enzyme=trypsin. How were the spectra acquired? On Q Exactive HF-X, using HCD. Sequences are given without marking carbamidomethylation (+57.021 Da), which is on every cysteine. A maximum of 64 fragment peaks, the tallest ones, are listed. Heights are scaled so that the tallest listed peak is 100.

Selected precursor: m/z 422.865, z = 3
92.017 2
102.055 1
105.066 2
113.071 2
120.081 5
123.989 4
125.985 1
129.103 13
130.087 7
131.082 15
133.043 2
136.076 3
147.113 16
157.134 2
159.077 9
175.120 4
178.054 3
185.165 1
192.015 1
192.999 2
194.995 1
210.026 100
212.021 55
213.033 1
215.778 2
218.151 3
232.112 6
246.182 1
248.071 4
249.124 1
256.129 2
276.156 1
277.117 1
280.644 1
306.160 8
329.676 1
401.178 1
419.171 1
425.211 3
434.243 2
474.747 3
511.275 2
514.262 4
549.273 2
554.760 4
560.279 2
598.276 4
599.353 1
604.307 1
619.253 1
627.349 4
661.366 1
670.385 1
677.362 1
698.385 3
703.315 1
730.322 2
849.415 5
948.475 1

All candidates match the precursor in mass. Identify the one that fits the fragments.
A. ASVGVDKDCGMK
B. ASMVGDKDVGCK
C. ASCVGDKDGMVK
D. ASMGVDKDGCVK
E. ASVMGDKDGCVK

Best fit: C
Matched ions (b and y): 4 for A, 4 for B, 12 for C, 5 for D and 5 for E.

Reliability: 99%
Peak identities: 129.103 y1-H2O; 130.087 y1-NH3; 131.082 a2; 133.043 imm. C(cam); 147.113 y1; 159.077 b2; 246.182 y2; 425.211 y8++; 434.243 y4; 474.747 y9++; 549.273 y5; 554.760 y10++; 598.276 y11++; 677.362 y6; 849.415 y8; 948.475 y9